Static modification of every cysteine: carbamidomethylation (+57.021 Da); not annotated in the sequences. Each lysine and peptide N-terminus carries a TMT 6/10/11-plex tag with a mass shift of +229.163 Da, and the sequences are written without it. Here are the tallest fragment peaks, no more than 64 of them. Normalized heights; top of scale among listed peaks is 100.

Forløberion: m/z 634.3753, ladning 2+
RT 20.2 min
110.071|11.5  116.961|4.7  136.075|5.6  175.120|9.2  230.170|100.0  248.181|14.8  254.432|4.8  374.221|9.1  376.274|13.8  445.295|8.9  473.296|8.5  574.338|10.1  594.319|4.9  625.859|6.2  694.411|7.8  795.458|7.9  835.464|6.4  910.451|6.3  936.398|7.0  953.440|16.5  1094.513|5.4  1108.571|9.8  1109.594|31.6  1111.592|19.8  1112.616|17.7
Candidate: GSVTFNGK - 99%
Modifications: only the fixed ones | Formula: C51[13C]8H96N12[15N]2O16 | Precursor error: +1.8 ppm | Matched intensity: 51% | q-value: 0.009
Ions assigned: 376.27 = y(1) | 694.41 = y(4) | 795.46 = y(5) | 374.22 = b(2) | 473.30 = b(3) | 574.34 = b(4) | 835.46 = b(6) | 445.30 = a(3) | 625.86 = precursor-NH3++ | 230.17 = intact tag

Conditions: Origin (species): Homo sapiens. The sample: material: vitreous humor. The digesting enzyme was trypsin. Note that the data were acquired on Orbitrap Exploris 480 with HCD fragmentation.